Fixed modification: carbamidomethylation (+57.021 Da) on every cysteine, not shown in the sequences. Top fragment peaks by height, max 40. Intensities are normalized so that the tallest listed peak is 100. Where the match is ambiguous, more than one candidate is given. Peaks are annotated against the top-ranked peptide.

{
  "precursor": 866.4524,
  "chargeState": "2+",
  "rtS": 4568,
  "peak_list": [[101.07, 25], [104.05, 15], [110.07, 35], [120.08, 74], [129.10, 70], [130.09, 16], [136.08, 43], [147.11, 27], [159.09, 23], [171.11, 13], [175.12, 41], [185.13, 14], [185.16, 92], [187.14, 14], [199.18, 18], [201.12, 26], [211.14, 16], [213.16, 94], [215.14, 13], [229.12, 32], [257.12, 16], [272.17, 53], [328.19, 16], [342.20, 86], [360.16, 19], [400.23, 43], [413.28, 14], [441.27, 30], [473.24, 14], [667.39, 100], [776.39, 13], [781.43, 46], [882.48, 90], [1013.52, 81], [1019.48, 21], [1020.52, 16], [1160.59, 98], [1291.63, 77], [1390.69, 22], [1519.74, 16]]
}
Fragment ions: y1 +R = 175.12 | y2 +P = 272.17 | y3 +Q = 400.23 | y6 +PAV = 667.39 | y7 +N = 781.43 | y8 +T = 882.48 | y9 +M = 1013.52 | y10 +F = 1160.59 | y11 +M = 1291.63 | y12 +V = 1390.69 | y13 +E = 1519.74 | b2 +LV = 213.16 | b3 +E = 342.20 | b4 +V = 441.27 | a2 = 185.16 | a4 = 413.28 | internal AV = 171.11 | internal VE-CO = 201.12 | internal VE = 229.12 | internal VEV = 328.19 | internal EVM = 360.16 | Imm-Q = 101.07 | Imm-M = 104.05 | Imm-F = 120.08
Peptide call: LVEVMFMTNPAVQPR
Confidence in the match: 99%
Precursor mass error: +3.2 ppm | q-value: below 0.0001 | From protein: Ubiquitin conjugation factor E4 B (UBE4B, O95155) | Residues: 934-948 | Residues the ladder does not order: L1-V2, P10-V12

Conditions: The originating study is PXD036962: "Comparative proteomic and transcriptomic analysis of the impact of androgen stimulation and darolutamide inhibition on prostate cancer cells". The sample was prepared from Homo sapiens. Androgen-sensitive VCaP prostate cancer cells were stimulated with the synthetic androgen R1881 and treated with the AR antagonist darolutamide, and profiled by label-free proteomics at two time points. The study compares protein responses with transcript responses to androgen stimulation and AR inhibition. Conditions of this sample: strain: VCaP; material: prostate cancer cell line. Digestion enzyme: trypsin. Mass spectrometer: Q Exactive Plus. Fragmentation method: HCD.